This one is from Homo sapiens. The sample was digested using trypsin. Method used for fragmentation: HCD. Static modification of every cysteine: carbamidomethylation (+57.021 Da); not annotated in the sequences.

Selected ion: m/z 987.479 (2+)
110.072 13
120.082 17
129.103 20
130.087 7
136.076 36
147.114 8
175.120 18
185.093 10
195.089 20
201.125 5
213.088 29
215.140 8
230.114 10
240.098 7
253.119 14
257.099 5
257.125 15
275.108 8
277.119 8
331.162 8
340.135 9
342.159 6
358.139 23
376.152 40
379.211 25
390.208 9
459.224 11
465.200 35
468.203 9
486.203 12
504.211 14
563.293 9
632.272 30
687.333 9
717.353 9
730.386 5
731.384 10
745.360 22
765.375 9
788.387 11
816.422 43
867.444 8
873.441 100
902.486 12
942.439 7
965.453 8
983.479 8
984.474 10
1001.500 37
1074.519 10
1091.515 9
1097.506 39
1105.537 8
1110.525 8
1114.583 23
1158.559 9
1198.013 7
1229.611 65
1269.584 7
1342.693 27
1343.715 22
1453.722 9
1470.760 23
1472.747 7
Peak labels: 120.082 = immonium F; 175.120 = y_1; 230.114 = internal TQ; 257.099 = b_2-H2O; 257.125 = internal QQ; 275.108 = b_2; 331.162 = internal TTQ; 358.139 = b_3-H2O; 376.152 = b_3; 379.211 = y_3; 459.224 = internal TTQQ; 486.203 = b_4-H2O; 504.211 = b_4; 632.272 = b_5; 745.360 = b_6; 816.422 = y_7; 873.441 = y_8; 984.474 = y_9-NH3; 1001.500 = y_9; 1114.583 = y_10; 1158.559 = b_10; 1229.611 = y_11; 1342.693 = y_12; 1453.722 = y_13-NH3; 1470.760 = y_13
Proposed sequence: (ac)-MTTQQIDLQGPGPWGFR
Estimated confidence: 99%
Could also be: none in contention
Chemical formula: C88H132N24O26S; Calculated mass: 1972.9465 Da; Bond coverage: 11 of 16; From protein: PDZ and LIM domain protein 1 (PDLIM1, O00151); Protein positions: 1-17; Organism: Homo sapiens; Measured neutral mass: 1972.943 Da; Residues the ladder does not order: M1-T2, P11-W14, G15-F16